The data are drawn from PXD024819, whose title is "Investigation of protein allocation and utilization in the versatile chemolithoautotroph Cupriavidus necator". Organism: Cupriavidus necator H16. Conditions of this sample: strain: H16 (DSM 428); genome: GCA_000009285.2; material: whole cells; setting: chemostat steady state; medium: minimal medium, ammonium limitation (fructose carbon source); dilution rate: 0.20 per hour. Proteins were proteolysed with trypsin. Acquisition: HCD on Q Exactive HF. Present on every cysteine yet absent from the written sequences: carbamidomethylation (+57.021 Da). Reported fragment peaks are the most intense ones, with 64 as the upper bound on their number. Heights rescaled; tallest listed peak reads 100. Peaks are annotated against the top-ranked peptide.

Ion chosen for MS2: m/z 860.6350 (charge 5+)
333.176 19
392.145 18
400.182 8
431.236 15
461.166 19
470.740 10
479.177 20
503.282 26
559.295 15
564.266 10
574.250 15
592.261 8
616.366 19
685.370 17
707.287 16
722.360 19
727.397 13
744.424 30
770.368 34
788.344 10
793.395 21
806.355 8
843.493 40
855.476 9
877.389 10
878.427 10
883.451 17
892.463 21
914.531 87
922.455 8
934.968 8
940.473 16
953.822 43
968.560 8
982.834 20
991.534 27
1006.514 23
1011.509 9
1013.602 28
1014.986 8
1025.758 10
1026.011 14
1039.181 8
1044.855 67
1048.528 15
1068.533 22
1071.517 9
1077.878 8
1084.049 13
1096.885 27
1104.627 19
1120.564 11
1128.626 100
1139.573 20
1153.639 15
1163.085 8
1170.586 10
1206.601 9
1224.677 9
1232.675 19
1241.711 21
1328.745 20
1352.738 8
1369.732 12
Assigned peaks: 431.236 y4 | 559.295 y5 +Q | 722.360 y6 +Y | 793.395 y7 +A | 892.463 y8 +V | 991.534 y9 +V | 1232.675 y11 +QI | 1369.732 y12 +H | 685.370 y12++ | 953.822 y25+++ | 982.834 y26+++ +S | 1006.514 y27+++ +A | 1044.855 y28+++ +D | 1077.878 y29+++ +V | 1096.885 y30+++ +G | 1120.564 y31+++ +A | 1139.573 y32+++ +G | 770.368 b7 | 883.451 b8 +I | 940.473 b9 +G | 1011.509 b10 +A | 1068.533 b11 +G | 922.455 b9-H2O
Best match: LLQDN(deam)GQIGAGVDASPEVFGRDYNEALVHQIVVAYQANAR, probability 0.80
Observed mass: 4298.139 Da